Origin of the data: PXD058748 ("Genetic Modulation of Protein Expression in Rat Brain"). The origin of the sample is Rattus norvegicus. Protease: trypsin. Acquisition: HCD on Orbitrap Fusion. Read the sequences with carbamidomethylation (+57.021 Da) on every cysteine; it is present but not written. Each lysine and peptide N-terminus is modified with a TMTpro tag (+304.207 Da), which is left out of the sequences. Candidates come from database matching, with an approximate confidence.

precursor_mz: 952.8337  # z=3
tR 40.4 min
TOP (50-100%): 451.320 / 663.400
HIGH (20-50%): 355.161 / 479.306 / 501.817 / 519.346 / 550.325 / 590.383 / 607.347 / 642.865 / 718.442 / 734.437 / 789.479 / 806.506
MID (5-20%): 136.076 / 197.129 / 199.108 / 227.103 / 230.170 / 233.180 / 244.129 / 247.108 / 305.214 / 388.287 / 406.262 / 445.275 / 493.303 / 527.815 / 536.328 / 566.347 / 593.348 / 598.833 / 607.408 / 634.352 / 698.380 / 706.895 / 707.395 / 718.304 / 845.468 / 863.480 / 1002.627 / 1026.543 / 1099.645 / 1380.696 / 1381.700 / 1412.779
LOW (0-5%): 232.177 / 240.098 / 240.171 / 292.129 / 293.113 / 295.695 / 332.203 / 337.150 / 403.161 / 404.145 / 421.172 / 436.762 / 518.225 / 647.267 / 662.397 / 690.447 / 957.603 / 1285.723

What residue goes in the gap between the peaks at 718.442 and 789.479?
The match is alanine (A): gap 71.037, residue mass 71.037.

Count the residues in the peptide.
It has 20 residues.

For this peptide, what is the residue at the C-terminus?
Lysine, i.e. K.

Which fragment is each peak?
ion	m/z
y1	451.320
y2	566.347
y3	663.400
y3²⁺	332.203
y4	734.437
y5	863.480
y6	1026.543
y9	1380.696
b1	406.262
b2	519.346
b3	590.383
b4	718.442
b5	789.479
y5-H2O	845.468
b8-CH4SO	1099.645
b11-CH4SO	1412.779
a4	690.447
internal PE-CO	199.108
internal PE	227.103
internal QY	292.129
internal YE	293.113
internal QPE-H2O	337.150
internal QPE	355.161
internal EQY-H2O	403.161
internal EQY	421.172
internal PEQY	518.225
internal PEQYE	647.267
internal PEQYEA	718.304
Y immonium	136.076
cleaved tag	305.214
y9+i	1381.700

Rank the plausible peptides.
TLAQAM(+15.99)LNNAQPEQYEAPDK, probability 0.90

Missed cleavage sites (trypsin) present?
Count: 0.